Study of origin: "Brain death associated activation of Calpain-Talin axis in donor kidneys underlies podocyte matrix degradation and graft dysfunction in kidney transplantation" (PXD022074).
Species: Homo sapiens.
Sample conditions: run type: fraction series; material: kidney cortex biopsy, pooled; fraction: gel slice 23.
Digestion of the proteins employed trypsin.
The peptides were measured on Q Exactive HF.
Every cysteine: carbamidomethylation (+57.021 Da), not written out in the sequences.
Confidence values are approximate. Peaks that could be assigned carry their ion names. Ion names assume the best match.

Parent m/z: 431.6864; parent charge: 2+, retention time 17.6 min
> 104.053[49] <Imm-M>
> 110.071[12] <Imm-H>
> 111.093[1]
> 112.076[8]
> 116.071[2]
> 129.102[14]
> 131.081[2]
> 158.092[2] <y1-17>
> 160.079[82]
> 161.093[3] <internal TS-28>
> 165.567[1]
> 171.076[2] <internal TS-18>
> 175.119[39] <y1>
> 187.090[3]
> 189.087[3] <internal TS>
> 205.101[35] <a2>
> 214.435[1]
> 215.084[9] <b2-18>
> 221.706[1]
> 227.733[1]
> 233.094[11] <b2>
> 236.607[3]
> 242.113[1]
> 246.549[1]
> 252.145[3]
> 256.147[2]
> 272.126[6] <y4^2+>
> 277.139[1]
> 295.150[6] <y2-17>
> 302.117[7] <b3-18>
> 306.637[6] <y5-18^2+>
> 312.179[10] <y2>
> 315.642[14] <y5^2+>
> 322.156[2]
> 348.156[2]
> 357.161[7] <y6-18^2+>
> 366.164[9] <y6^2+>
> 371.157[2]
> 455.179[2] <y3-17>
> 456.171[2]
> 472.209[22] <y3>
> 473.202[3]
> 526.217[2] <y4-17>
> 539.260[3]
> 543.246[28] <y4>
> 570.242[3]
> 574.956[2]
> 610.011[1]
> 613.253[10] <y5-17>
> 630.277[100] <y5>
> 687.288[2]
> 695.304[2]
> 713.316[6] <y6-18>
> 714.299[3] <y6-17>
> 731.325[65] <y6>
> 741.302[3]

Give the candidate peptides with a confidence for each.
1. MTSACHR, 99%

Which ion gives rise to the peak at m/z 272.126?
What appears at m/z 272.126 is y4^2+, namely the last 4 residues (ACHR), charge 2+.

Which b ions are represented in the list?
b2.

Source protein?
Mitochondrial import inner membrane translocase subunit Tim10 (TIMM10, P62072), residues 25 to 31.